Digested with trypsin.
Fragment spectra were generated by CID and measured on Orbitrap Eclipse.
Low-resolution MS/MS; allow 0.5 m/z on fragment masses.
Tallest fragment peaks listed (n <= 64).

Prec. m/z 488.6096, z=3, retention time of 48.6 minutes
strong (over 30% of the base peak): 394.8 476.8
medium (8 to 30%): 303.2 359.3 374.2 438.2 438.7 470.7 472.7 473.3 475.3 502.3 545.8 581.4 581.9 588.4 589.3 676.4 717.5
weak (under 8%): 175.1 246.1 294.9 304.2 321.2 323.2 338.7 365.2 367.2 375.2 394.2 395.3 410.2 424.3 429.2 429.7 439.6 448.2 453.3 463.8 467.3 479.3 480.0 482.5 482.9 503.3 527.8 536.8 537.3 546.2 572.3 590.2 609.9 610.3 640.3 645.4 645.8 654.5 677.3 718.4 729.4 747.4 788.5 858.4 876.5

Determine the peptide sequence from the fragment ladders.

The precursor appears at m/z 488.6096 with charge 3+; its neutral mass is 1462.807 Da.

Here is the y series, read from the C-terminus and starting from water plus a proton (19.018):
y1 175.1: +156.1 = R
y2 246.1: +71.0 = A
y3 303.2: +57.1 = G
y4 374.2: +71.0 = A
y5 502.3: +128.1 = Q
y6 589.3: +87.0 = S
y7 676.4: +87.1 = S
y8 747.4: +71.0 = A
y9 876.5: +129.1 = E
From the final y ion to the full peptide (MH+): 587.3 = tentatively P + W, after taking off the terminal +304.21, order unknown

b ions: N-terminus first, starting mass one proton (1.007):
b2 475.3: +474.3 = tentatively A + V, or G + L/I, after taking off the terminal +304.21, order unknown
b3 588.4: +113.1 = L/I
b4 717.5: +129.1 = E
b5 788.5: +71.0 = A

Reading, N- to C-terminus: (474.3 Da)LEASSQAGAR (unresolved stretches are given as masses). Any L could be I.

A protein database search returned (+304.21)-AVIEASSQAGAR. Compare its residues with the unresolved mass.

474.3: (+304.21)-AV, 474.313 by calculation
The whole peptide comes to 1462.806 Da, against 1462.807 measured.

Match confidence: 99%
Peak assignments:
394.8,b5^2
581.4,b9^2
374.2,y4
472.7,b7-H2O^2
359.3,b4^2
303.2,y3
438.2,b6^2
589.3,y6
676.4,y7
717.5,b4
588.4,b3
502.3,y5
438.7,y9^2
475.3,b2
545.8,b8^2
609.9,b10^2
645.4,b11^2
246.1,y2
788.5,b5
677.3,y7 isotope
747.4,y8
503.3,y5 isotope
375.2,y4 isotope
729.4,y8-H2O
175.1,y1
718.4,b4 isotope
590.2,y6 isotope
338.7,y7^2
876.5,y9